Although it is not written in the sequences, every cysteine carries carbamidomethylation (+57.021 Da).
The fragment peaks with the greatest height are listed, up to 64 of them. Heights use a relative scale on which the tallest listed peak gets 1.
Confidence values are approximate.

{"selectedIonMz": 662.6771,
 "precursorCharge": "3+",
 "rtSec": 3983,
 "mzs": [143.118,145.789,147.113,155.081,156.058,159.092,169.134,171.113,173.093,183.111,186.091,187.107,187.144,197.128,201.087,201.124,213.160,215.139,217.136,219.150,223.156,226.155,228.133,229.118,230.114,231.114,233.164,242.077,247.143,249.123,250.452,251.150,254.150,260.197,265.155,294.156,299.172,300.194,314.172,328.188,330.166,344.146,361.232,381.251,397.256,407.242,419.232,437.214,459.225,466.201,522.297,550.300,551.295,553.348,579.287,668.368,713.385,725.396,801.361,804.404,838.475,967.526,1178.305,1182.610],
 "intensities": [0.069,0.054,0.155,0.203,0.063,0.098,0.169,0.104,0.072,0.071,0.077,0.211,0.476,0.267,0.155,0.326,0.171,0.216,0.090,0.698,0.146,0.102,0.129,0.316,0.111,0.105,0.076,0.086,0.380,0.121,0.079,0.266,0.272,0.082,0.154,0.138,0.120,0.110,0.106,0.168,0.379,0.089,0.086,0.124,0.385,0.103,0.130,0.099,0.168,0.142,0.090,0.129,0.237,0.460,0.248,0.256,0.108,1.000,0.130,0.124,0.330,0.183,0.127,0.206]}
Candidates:
#1 VFTLDLDGSAELGN(deam)GVHIK (99%)
Mods: deamidation on N14 | Matched intensity: 42% | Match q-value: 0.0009 | From protein: Virulence protein SSD1 (MMYC01_205746, A0A175W0S7) | Location: 759-777 | Measured neutral mass: 1985.009 Da | Order not fixed by the main ion series: V1-F2, T3-D7, G8-A10, G15-V16
Annotated peaks: 147.113 y1 | 219.150 a2 | 247.143 b2 | 260.197 y2 | 294.156 internal-GVH | 314.172 internal-AEL | 330.166 internal-TLD | 344.146 internal-DLD | 397.256 y3 | 407.242 internal-GVHI | 553.348 y5 | 668.368 y6 | 725.396 y7 | 804.404 b7 | 838.475 y8 | 967.526 y9 | 1182.610 y12

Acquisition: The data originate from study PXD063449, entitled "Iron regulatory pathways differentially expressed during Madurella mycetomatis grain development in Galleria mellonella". Taxonomy: Madurella mycetomatis. Protein digestion was performed with trypsin. Mass spectrometer: Q Exactive. Fragmentation method: HCD.